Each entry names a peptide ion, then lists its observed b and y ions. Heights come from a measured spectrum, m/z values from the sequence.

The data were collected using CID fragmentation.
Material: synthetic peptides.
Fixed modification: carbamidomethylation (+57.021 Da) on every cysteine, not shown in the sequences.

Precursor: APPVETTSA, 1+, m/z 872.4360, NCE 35
[266.150,30] b3+,
[365.218,100] b4+,
[494.261,360] b5+,
[508.225,50] y5+,
[595.309,370] b6+,
[607.293,40] y6+,
[696.356,859] b7+,
[704.346,320] y7+,
[783.388,999] b8+,
[801.399,270] y8+

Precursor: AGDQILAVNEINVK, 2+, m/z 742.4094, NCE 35
[244.093,80] b3+,
[246.181,40] y2+,
[360.224,230] y3+,
[372.151,90] b4+,
[408.235,10] y7++,
[443.753,20] y8++,
[473.308,130] y4+,
[485.235,260] b5+,
[500.295,20] y9++,
[556.837,20] y10++,
[598.320,360] b6+,
[602.351,130] y5+,
[620.867,60] y11++,
[669.357,370] b7+,
[678.380,30] y12++,
[706.891,70] y13++,
[716.394,839] y6+,
[768.425,330] b8+,
[815.462,659] y7+,
[882.468,50] b9+,
[886.499,949] y8+,
[999.583,999] y9+,
[1011.511,90] b10+,
[1112.667,140] y10+,
[1124.595,180] b11+,
[1238.638,70] b12+,
[1337.706,140] b13+

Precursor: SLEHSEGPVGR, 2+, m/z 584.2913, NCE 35
[175.119,10] y1+,
[201.123,50] b2+,
[232.140,100] y2+,
[330.166,20] b3+,
[331.209,10] y3+,
[419.712,999] y8++,
[428.262,150] y4+,
[467.225,360] b4+,
[468.725,50] b9++,
[484.233,360] y9++,
[485.283,709] y5+,
[540.775,80] y10++,
[554.257,190] b5+,
[614.326,350] y6+,
[683.299,250] b6+,
[701.358,949] y7+,
[740.321,90] b7+,
[837.374,20] b8+,
[838.417,360] y8+,
[936.442,120] b9+,
[967.459,140] y9+,
[993.464,30] b10+

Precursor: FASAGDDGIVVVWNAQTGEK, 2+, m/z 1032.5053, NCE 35
[333.177,20] y3+,
[434.225,90] y4+,
[549.230,30] b6+,
[562.283,60] y5+,
[633.320,110] y6+,
[664.257,40] b7+,
[700.880,20] y13++,
[721.279,20] b8+,
[747.363,310] y7+,
[834.363,180] b9+,
[844.418,30] y16++,
[879.936,20] y17++,
[923.453,100] y18++,
[933.442,999] y8+,
[958.971,10] y19++,
[1131.579,739] y10+,
[1230.648,519] y11+,
[1317.647,80] b13+,
[1343.732,30] y12+,
[1400.753,100] y13+,
[1431.690,30] b14+,
[1502.727,30] b15+,
[1515.780,60] y14+,
[1630.807,40] y15+,
[1687.829,30] y16+,
[1731.834,20] b17+,
[1917.898,20] b19+

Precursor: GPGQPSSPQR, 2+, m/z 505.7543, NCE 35
[155.081,30] b2+,
[212.103,30] b3+,
[336.177,20] y6++,
[340.162,430] b4+,
[400.230,50] y3+,
[477.244,30] y9++,
[487.262,60] y4+,
[524.246,10] b6+,
[574.294,20] y5+,
[611.278,20] b7+,
[671.347,999] y6+,
[856.427,30] y8+

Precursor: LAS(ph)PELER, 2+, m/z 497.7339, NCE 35
[185.128,10] b2+,
[304.162,10] y2+,
[322.174,30] y5++,
[352.127,40] b3+,
[405.673,10] y6++,
[417.246,10] y3+,
[449.180,999] b4+,
[643.341,60] y5+,
[810.339,40] y6+

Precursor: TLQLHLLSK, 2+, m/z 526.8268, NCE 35
[215.139,161] b2+,
[234.145,140] y2+,
[299.190,21] y5++,
[343.198,140] b3+,
[347.229,140] y3+,
[419.761,365] y7++,
[456.282,75] b4+,
[460.313,204] y4+,
[476.303,172] y8++,
[593.341,107] b5+,
[597.372,516] y5+,
[706.425,161] b6+,
[710.456,709] y6+,
[819.509,290] b7+,
[838.515,999] y7+,
[906.541,107] b8+

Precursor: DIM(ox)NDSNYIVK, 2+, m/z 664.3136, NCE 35
[229.118,30] b2+,
[246.181,70] y2+,
[359.265,100] y3+,
[362.205,10] y6++,
[376.154,60] b3+,
[419.719,20] y7++,
[476.740,80] y8++,
[490.197,50] b4+,
[522.329,80] y4+,
[550.258,999] y9++,
[605.224,140] b5+,
[606.800,340] y10++,
[636.372,250] y5+,
[692.256,20] b6+,
[723.404,130] y6+,
[806.299,20] b7+,
[838.430,100] y7+,
[952.473,260] y8+,
[969.362,60] b8+,
[1082.446,80] b9+,
[1099.509,100] y9+,
[1181.514,90] b10+

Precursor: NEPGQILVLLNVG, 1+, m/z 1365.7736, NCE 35
[752.394,20] b7+,
[840.555,20] y8+,
[851.462,100] b8+,
[964.546,120] b9+,
[1077.630,270] b10+,
[1122.688,160] y11+,
[1191.673,140] b11+,
[1290.742,999] b12+

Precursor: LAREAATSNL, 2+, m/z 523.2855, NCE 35
[185.128,60] b2+,
[246.145,130] y2+,
[271.158,10] b5++,
[333.177,150] y3+,
[341.230,60] b3+,
[357.201,40] b7++,
[400.717,40] b8++,
[431.225,519] y8++,
[434.225,210] y4+,
[457.738,999] b9++,
[466.743,90] y9++,
[470.272,100] b4+,
[505.262,839] y5+,
[541.309,150] b5+,
[576.299,30] y6+,
[612.346,360] b6+,
[705.341,30] y7+,
[713.394,400] b7+,
[800.426,280] b8+,
[861.442,50] y8+,
[914.469,100] b9+,
[932.480,20] y9+

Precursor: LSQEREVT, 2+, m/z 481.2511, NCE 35
[201.123,100] b2+,
[219.134,50] y2+,
[317.164,30] y5++,
[348.177,20] y3+,
[372.188,170] b6++,
[381.193,260] y6++,
[421.722,999] b7++,
[424.709,30] y7++,
[458.225,40] b4+,
[504.278,40] y4+,
[614.326,30] b5+,
[633.320,120] y5+,
[743.368,130] b6+,
[761.379,210] y6+,
[842.437,430] b7+,
[848.411,50] y7+

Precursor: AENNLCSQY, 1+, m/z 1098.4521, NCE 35
[397.172,25] y3+,
[429.173,51] b4+,
[542.257,493] b5+,
[557.202,417] y4+,
[670.286,152] y5+,
[702.288,405] b6+,
[784.329,89] y6+,
[789.320,240] b7+,
[898.372,240] y7+,
[917.378,999] b8+

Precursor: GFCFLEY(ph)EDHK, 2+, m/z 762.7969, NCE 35
[284.172,160] y2+,
[365.128,350] b3+,
[399.199,50] y3+,
[450.660,20] y6++,
[507.202,30] y7++,
[512.196,110] b4+,
[528.241,130] y4+,
[580.737,100] y8++,
[625.280,260] b5+,
[660.752,949] y9++,
[689.744,60] b10++,
[734.286,220] y10++,
[754.323,370] b6+,
[771.271,300] y5+,
[900.313,899] y6+,
[997.353,100] b7+,
[1013.398,999] y7+,
[1126.395,70] b8+,
[1160.466,689] y8+,
[1241.422,150] b9+,
[1320.497,70] y9+,
[1378.481,150] b10+